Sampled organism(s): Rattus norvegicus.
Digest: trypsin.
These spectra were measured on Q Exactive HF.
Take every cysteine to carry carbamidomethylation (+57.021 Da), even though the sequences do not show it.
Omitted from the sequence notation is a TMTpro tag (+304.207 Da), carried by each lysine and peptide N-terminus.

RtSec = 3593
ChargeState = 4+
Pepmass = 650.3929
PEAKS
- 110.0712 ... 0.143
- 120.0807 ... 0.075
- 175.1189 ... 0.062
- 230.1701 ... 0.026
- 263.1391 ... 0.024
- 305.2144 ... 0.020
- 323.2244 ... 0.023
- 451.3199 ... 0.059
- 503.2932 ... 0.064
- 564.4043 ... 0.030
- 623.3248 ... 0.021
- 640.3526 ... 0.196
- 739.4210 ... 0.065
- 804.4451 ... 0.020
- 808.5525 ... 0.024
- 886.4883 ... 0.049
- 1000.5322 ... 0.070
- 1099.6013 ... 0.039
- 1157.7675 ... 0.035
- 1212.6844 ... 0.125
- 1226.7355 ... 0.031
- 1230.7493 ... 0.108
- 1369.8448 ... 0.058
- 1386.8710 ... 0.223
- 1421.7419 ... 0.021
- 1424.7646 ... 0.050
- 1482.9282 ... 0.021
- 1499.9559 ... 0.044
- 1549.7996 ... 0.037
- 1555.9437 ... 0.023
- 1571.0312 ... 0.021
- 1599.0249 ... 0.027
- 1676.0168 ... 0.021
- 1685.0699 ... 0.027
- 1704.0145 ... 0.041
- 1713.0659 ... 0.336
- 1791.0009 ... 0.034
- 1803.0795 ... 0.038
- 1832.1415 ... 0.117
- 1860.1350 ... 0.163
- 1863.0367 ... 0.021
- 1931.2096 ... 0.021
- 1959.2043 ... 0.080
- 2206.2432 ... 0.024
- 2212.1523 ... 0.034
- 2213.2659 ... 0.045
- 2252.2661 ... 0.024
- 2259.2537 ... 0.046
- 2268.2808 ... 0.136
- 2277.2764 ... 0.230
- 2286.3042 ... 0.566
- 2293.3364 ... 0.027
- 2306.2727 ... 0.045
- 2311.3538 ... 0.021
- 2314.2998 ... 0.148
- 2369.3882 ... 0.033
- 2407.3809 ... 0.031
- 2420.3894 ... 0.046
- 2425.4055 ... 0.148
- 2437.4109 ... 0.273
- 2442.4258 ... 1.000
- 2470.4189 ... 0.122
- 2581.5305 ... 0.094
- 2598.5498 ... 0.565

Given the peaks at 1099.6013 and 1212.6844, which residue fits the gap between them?
Here the gap is 113.0831, a match for leucine or isoleucine (L/I) with its residue mass of 113.0841.

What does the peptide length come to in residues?
Number of residues: 17.

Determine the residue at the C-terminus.
R, arginine.

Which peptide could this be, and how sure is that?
{"KAPIRPDIVNFVHTNLR": "confident"}

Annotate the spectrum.
110.0712 = Imm-H, 120.0807 = Imm-F, 175.1189 = y1, 305.2144 = tag ion, 503.2932 = y4, 623.3248 = y5-NH3, 640.3526 = y5, 739.4210 = y6, 808.5525 = b2, 886.4883 = y7, 1000.5322 = y8, 1099.6013 = y9, 1157.7675 = b5-NH3, 1212.6844 = y10, 1369.8448 = b7-NH3, 1386.8710 = b7, 1424.7646 = y12, 1482.9282 = b8-NH3, 1499.9559 = b8, 1571.0312 = a9, 1599.0249 = b9, 1685.0699 = a10, 1713.0659 = b10, 1791.0009 = y15, 1832.1415 = a11, 1860.1350 = b11, 1931.2096 = a12, 1959.2043 = b12, 2293.3364 = b15-H2O, 2311.3538 = b15, 2598.5498 = prec

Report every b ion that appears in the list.
b2, b7, b8, b9, b10, b11, b12 and b15.

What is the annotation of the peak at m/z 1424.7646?
m/z 1424.7646 is due to y12, that is, the last 12 residues (PDIVNFVHTNLR), charge 1+.

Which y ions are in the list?
y1, y4, y5, y6, y7, y8, y9, y10, y12 and y15.